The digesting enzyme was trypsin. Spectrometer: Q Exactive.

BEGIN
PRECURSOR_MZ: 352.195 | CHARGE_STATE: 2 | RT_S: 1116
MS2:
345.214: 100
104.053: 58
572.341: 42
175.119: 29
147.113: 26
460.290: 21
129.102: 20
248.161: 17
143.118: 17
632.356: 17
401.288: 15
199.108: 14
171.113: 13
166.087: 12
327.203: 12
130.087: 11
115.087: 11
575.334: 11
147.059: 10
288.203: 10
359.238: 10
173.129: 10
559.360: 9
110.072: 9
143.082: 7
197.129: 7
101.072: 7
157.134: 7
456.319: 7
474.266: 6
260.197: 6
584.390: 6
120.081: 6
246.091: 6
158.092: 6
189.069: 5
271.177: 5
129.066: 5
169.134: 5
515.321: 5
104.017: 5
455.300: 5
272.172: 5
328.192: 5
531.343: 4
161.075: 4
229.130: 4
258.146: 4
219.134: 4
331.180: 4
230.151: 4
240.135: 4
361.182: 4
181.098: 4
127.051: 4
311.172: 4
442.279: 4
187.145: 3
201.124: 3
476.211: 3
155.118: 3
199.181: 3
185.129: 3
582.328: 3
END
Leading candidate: MGGIPTK
Reliability: high, 99%
Formula: C30H54N8O9S; Calculated mass: 702.3734 Da; Share of listed intensity explained: 52%; Precursor neutral mass: 702.375 Da
Peak assignments: {"104.053": "imm M", "129.102": "y1-H2O", "130.087": "y1-NH3", "143.118": "internal GI-CO", "147.113": "y1", "161.075": "a2", "171.113": "internal GI", "181.098": "internal PT-H2O", "189.069": "b2", "199.108": "internal PT", "230.151": "y2-H2O", "246.091": "b3", "248.161": "y2", "327.203": "y3-H2O", "345.214": "y3", "515.321": "y5", "572.341": "y6"}